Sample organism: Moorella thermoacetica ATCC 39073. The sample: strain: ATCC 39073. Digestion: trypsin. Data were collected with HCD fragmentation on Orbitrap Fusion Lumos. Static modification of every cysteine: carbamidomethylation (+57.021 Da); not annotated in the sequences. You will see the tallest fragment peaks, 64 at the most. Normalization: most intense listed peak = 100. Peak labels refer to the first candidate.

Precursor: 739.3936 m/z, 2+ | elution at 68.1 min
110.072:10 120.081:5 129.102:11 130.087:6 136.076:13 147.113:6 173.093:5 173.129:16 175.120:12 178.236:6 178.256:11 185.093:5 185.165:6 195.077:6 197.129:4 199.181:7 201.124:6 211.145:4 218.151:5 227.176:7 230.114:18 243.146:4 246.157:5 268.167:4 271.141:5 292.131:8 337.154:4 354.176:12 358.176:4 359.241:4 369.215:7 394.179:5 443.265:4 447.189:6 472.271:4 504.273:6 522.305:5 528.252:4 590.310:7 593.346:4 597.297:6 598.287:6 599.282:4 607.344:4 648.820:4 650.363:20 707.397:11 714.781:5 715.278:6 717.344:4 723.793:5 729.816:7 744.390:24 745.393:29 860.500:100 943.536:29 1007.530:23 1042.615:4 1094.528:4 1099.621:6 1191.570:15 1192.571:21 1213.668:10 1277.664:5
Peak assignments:
y1 +R: 175.12
y2 +A: 246.16
y3 +I: 359.24
y4 +Y: 522.31
y5 +A: 593.35
y6 +G: 650.36
y8 +PI: 860.50
y9 +M(ox): 1007.53
y9++: 504.27
y13: 1277.66
b2 +SL: 201.12
y9-CH4SO: 943.54
y9-CH4SO++: 472.27
y10-CH4SO: 1042.62
y13-CH4SO: 1213.67
b5-H2O: 354.18
a2: 173.13
precursor-CH4SO++: 707.40
int(PIG): 268.17
int(GGGV): 271.14
int(GAY): 292.13
imm Y: 136.08
Possible peptides:
#1 SLGGGVM(ox)PIGAYIAR | 0.99
Modified residues: oxidation on M7
Backbone bonds with an ion: 9 of 14
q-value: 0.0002
Measured neutral mass: 1476.773 Da